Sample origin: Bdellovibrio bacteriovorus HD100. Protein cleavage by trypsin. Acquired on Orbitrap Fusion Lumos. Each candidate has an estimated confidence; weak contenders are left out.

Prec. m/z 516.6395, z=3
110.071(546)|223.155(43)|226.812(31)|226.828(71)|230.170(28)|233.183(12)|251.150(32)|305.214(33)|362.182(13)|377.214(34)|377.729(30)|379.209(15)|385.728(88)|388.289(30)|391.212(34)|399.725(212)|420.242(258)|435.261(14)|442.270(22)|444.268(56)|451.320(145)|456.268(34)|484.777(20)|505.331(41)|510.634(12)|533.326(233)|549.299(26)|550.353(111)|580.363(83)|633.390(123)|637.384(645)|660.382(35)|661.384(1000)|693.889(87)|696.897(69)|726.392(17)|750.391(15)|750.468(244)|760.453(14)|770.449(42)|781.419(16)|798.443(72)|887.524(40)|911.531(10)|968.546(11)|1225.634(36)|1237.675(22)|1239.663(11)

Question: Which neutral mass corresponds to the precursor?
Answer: The calculation (m/z − 1.00728) × 3 returns 1546.897 Da.

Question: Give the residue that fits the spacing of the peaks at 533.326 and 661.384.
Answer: The separation is 128.058, consistent with glutamine (Q) at residue mass 128.059.

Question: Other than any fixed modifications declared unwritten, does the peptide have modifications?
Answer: Yes, this peptide has a TMTpro tag on the N-terminus and a TMTpro tag on K8.

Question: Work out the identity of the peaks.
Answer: 110.07 -> H immonium; 223.16 -> int HL-CO; 251.15 -> int HL; 305.21 -> tag ion; 379.21 -> int LQH; 391.21 -> b4-NH3++; 399.73 -> b4++; 420.24 -> b1; 435.26 -> y5-H2O++; 444.27 -> y5++; 451.32 -> y1; 456.27 -> b5++; 484.78 -> b6++; 505.33 -> a2; 510.63 -> precursor-H2O+++; 533.33 -> b2; 549.30 -> b7++; 580.36 -> y2; 633.39 -> a3; 637.38 -> y3; 661.38 -> b3; 750.47 -> y4; 770.45 -> a4; 781.42 -> b4-NH3; 798.44 -> b4; 887.52 -> y5; 911.53 -> b5; 968.55 -> b6

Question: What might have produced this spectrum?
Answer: [TMTpro]-DLQHLGEK[TMTpro]
Estimated confidence: almost certain
Next best: -

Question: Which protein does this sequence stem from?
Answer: DNA recombination protein rmuC (Bd0545, Q6MQC9), residues 359 to 366.

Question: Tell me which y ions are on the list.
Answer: y1, y2, y3, y4 and y5.

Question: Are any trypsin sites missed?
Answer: None present.

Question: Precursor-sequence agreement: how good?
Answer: Theoretical m/z 516.6394; mass error +0.2 ppm.